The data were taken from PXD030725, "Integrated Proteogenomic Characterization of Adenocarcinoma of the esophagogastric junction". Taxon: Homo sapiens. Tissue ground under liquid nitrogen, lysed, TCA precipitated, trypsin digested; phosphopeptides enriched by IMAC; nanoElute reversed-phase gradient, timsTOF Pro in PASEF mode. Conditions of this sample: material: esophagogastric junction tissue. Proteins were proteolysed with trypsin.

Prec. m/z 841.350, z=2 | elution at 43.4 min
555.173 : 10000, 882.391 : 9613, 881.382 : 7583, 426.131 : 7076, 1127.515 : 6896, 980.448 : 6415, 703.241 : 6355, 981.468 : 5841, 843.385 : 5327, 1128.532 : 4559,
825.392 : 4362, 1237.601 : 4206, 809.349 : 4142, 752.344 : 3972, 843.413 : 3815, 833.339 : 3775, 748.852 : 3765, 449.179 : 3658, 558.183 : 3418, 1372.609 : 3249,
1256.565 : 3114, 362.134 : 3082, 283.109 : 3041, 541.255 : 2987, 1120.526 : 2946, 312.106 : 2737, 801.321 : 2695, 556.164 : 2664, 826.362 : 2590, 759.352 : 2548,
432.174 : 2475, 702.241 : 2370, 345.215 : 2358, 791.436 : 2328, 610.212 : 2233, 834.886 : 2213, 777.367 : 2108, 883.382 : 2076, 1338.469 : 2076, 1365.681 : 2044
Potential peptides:
- M(ox)YDEFVEDYEPTK - 99%
PTMs: oxidation on M1
Elemental formula: C75H104N14O28S
Monoisotopic mass: 1680.6865 Da
Intensity explained: 40%
Backbone bonds with an ion: 6 of 12
Peptide ends: one end was not made by the enzyme
Stretches of unproven order: M1-D3, D8-E10, P11-K13
Matched peaks: {"b4": 555.17, "y7": 881.38, "b3": 426.13, "y9": 1127.52, "y8": 980.45, "p-CH4SO++": 809.35, "y6": 752.34, "y10": 1256.57, "b3-CH4SO": 362.13, "a2": 283.11, "b6": 801.32, "b5": 702.24, "y3": 345.22}